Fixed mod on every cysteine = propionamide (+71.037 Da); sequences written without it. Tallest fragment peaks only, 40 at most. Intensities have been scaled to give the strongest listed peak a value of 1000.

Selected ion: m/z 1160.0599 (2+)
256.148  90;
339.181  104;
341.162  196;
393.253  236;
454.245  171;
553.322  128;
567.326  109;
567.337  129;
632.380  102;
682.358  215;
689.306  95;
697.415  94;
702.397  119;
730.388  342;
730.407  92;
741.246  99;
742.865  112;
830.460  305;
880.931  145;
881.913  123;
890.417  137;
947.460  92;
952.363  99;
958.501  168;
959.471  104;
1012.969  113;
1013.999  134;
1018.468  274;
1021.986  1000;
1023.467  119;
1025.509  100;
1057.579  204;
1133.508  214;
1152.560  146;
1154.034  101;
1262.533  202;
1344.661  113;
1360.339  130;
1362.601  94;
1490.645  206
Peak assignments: 341.16 -> int PWG, 393.25 -> y3, 454.25 -> int PWGI, 682.36 -> int PWGIVE, 702.40 -> a6, 730.39 -> b6, 890.42 -> y7, 958.50 -> b8, 1012.97 -> y17-H2O++, 1018.47 -> y8, 1021.99 -> y17++, 1057.58 -> b9, 1133.51 -> y9, 1262.53 -> y10, 1490.65 -> y12
Possible peptides:
- LYPWGIVEVEN[Deamidated]QAHCDFVK [strong]
- LYPWGIVEVENQ[Deamidated]AHCDFVK [very weak]
Localization is not certain.
Formula: C107H155N25O31S; Theoretical neutral mass: 2318.1042 Da; Precursor mass error: +0.5 ppm; Explained intensity: 56%; Backbone bonds with an ion: 9 of 18; From protein: Septin-5 (SEPTIN5, Q99719); Location: 264-282

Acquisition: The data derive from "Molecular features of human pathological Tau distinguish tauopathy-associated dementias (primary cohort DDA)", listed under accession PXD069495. The sample material stems from Homo sapiens. Experimental condition: material: cerebral cortex; clinical group: chronic traumatic encephalopathy; extract: sarkosyl-insoluble fraction. The digesting enzyme was trypsin. Measured on timsTOF Pro.